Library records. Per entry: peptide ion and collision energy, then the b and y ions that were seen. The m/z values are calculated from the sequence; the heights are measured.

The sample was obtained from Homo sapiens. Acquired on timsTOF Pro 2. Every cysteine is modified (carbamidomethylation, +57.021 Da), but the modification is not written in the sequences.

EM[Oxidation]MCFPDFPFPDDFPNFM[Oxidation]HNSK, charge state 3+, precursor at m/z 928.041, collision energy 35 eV
277.085		73.6 b(2)
408.126		100.0 b(3)
632.282		94.4 y(5)
732.814		78.4 y(12)^2+
854.875		88.0 y(14)^2+
928.409		76.8 y(15)^2+
990.446		28.8 y(8)
1034.449		90.4 y(17)^2+
1187.998		64.0 y(19)^2+

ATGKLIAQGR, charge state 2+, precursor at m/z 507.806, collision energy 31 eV
232.140		20.8 y(2)
360.199		28.8 y(3)
431.236		30.9 y(4)
471.293		26.0 b(5)
544.320		100.0 y(5)
584.377		19.0 b(6)
657.404		75.8 y(6)
783.472		13.0 b(8)
785.499		12.0 y(7)
842.521		64.2 y(8)
943.568		12.2 y(9)

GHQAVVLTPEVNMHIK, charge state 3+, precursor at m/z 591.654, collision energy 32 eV
195.088		39.5 b(2)
323.146		62.4 b(3)
394.183		45.3 b(4)
484.255		100.0 y(8)^2+
493.252		30.9 b(5)
592.320		65.0 b(6)
642.339		30.5 y(5)
705.404		22.9 b(7)
741.408		52.0 y(6)
757.383		32.3 b(14)^2+
806.452		9.9 b(8)
870.450		43.9 y(7)
967.503		40.8 y(8)
1068.551		58.3 y(9)
1181.635		27.8 y(10)
1280.703		5.8 y(11)

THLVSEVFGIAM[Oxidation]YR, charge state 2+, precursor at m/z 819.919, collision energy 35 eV
239.114		85.5 b(2)
556.255		65.2 y(4)
669.339		81.9 y(5)
726.360		74.7 y(6)
766.409		55.1 b(7)
873.429		27.5 y(7)
972.497		100.0 y(8)
1083.583		50.7 b(10)
1101.540		47.1 y(9)
1188.572		42.7 y(10)

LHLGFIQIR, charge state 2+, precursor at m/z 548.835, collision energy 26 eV
251.150		60.8 b(2)
364.234		67.5 b(3)
529.346		34.3 y(4)
676.414		27.6 y(5)
733.436		100.0 y(6)
846.520		77.6 y(7)
922.551		39.6 b(8)
983.578		54.5 y(8)

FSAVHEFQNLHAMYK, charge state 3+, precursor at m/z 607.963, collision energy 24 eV
576.287		89.8 y(9)^2+
640.808		68.5 y(10)^2+
649.313		100.0 y(5)
671.315		33.5 b(6)
709.338		61.4 y(11)^2+
758.872		80.7 y(12)^2+
794.390		65.0 y(13)^2+
838.388		51.3 b(14)^2+
1173.569		58.9 b(10)

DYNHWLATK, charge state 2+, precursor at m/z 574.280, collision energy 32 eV
248.160		94.1 y(2)
279.098		51.0 b(2)
319.198		60.8 y(3)
432.282		100.0 y(4)
530.199		64.1 b(4)
618.361		43.8 y(5)
716.279		39.2 b(5)
755.420		45.8 y(6)
829.363		39.9 b(6)
869.463		39.9 y(7)
900.400		32.0 b(7)
1001.448		37.3 b(8)